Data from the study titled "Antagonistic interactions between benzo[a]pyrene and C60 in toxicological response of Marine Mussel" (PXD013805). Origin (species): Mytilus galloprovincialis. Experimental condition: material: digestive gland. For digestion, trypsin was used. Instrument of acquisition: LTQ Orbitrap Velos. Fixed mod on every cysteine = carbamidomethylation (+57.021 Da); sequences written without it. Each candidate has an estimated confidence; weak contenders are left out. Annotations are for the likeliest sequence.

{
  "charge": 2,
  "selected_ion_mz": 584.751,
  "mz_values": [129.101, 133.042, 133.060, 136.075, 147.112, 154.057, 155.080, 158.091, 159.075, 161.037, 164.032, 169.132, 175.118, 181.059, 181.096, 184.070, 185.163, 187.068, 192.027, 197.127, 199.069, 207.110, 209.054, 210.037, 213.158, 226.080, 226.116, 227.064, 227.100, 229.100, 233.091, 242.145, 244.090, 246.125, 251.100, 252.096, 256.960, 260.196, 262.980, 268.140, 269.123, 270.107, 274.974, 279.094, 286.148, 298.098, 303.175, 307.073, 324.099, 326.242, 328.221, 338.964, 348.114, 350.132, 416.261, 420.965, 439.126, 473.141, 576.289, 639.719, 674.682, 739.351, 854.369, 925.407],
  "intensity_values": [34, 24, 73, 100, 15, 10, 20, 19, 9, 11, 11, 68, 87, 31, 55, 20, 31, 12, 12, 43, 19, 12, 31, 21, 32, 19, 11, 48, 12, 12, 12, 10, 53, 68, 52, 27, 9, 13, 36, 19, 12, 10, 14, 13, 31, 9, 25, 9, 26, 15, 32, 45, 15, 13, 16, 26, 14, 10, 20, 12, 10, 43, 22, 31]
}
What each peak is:
175.118	y1
303.175	y2
416.261	y3
576.289	y4
739.351	y5
854.369	y6
925.407	y7
244.090	b2
158.091	y1-NH3
286.148	y2-NH3
226.080	b2-H2O
227.064	b2-NH3
298.098	b3-NH3
350.132	int(ADY)
439.126	int(DYC)
133.042	imm. C(cam)
136.075	imm. Y
Rank 1: DQADYCIQR (99%)
Mods: only the fixed ones; Formula: C47H73N15O18S; Species: Mytilus galloprovincialis; Order taken from the database: D1-Q2